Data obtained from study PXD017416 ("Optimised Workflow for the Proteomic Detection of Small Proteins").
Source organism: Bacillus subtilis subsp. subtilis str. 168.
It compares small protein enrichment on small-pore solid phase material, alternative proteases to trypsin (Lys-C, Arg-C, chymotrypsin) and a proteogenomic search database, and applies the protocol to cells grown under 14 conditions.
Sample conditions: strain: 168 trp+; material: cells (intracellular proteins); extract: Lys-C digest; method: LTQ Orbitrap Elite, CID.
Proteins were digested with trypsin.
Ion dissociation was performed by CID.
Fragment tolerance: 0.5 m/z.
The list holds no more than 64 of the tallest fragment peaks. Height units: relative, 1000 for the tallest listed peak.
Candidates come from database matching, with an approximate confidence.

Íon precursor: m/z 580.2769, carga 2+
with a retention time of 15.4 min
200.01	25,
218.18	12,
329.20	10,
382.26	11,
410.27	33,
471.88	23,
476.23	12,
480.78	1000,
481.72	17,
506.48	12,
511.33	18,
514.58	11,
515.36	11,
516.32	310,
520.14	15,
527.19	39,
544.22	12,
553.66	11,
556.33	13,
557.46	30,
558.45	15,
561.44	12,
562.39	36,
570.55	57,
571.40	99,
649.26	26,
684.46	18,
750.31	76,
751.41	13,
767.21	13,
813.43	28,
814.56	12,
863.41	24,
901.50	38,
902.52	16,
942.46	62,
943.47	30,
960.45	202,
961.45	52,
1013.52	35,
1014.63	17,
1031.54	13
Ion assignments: {"y5": 649.26, "y6": 750.31, "y7": 863.41, "y8": 960.45, "y8^2": 480.78, "y9^2": 516.32, "b3": 200.01, "b5": 410.27, "b6": 511.33, "y8-H2O": 942.46, "y8-H2O^2": 471.88, "p-H2O^2": 571.40, "y6 M+1": 751.41, "y8 M+1": 961.45}
Putative peptide: GAAPITEDEEK
Posterior probability: 99%
Chemical formula: C48H78N12O21
Precursor mass error: -1.0 ppm
Matched intensity: 78%
Cleavages seen: 5 of 10
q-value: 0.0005
Protein: Chorismate synthase (aroC, P31104)
Location: 89-99
Residues whose order the peaks leave open: G1-A2, E7-K11